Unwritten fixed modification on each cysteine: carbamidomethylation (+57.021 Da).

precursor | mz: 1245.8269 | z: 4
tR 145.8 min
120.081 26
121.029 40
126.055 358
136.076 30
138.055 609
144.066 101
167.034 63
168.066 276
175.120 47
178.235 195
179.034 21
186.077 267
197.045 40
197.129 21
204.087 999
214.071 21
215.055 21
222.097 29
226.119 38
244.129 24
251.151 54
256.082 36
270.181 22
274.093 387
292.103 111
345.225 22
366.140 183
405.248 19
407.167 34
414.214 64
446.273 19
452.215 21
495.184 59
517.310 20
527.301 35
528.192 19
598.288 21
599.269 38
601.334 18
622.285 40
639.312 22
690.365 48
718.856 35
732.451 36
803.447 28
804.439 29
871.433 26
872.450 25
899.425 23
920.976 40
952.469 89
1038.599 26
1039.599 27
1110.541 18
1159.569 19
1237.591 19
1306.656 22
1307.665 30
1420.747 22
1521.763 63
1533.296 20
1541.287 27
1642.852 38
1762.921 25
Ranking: no reliable match
Precursor neutral mass: 4979.278 Da

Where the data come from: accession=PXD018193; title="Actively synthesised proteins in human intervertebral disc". Sample from Homo sapiens. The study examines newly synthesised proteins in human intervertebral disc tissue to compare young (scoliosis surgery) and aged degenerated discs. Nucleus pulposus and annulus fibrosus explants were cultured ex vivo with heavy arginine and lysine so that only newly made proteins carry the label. The sample: material: annulus fibrosus; clinical group: adolescent idiopathic scoliosis (young, non-degenerated); treatment: ex vivo explant culture with heavy arginine and lysine in hypoxia (1% oxygen); time: 7 days; medium: arginine- and lysine-free alpha-MEM with 10% dialysed FBS, Arg6 and Lys4. Peptides were produced with trypsin as the protease. Mass spectrometer: Orbitrap Fusion Lumos. Fragmentation method: HCD.